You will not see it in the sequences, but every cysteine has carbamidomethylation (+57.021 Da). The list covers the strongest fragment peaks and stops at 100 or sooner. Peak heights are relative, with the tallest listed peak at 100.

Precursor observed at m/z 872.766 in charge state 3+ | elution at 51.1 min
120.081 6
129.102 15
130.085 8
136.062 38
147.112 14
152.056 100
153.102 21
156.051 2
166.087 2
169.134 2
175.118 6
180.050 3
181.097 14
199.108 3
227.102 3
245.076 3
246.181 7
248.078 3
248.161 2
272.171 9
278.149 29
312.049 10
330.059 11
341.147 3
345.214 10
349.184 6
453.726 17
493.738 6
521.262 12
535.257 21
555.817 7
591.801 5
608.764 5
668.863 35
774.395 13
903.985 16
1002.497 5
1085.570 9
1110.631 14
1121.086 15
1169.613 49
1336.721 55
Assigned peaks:
129.102 y1-H2O
130.085 y1-NH3
147.112 y1
181.097 b2-H3PO4
199.108 PT internal
227.102 PE internal
248.161 y2
278.149 b3-H3PO4
341.147 PEN internal
345.214 y3
349.184 b4-H3PO4
453.726 b9-H3PO4++
535.257 b10-H3PO4++
555.817 y10++
591.801 b11-H3PO4++
668.863 y12++
903.985 y16++
1085.570 y19++
1110.631 y10
1121.086 y20++
1169.613 y21++
1336.721 y12
Proposed sequence: T[Phospho]PPASLYHGYLPENGVLRPEPTK
Reliability: 99%
Elemental formula: C116H179N30O37P
Theoretical neutral mass: 2615.2785 Da
Explained intensity: 57%
Backbone bonds with an ion: 9 of 22
Organism: Mus musculus
Observed mass: 2615.276 Da
Residues the ladder does not order: T1-P2, S5-Y7, H8-L11, P12-E13, N14-E20

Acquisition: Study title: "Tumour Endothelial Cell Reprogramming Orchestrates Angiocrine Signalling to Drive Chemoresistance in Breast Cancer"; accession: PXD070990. Sample: Mus musculus. The study asks how doxorubicin-induced reprogramming of tumour endothelial cells alters angiocrine signalling and promotes chemoresistance in the MMTV-PyMT mouse breast cancer model. For phosphoproteomics, MMTV-PyMT tumour-derived cancer cells were primed with conditioned media from tumour endothelial cells treated with vehicle or doxorubicin, then treated with vehicle (PBS) or doxorubicin for 45 minutes or 2 days. Experimental condition: strain: MMTV-PyMT tumour-derived cancer cells; material: cultured tumour epithelial cells; time: 2 days; extract: phosphopeptides (TiO2 enrichment). Protein cleavage by trypsin. The data come from Q Exactive.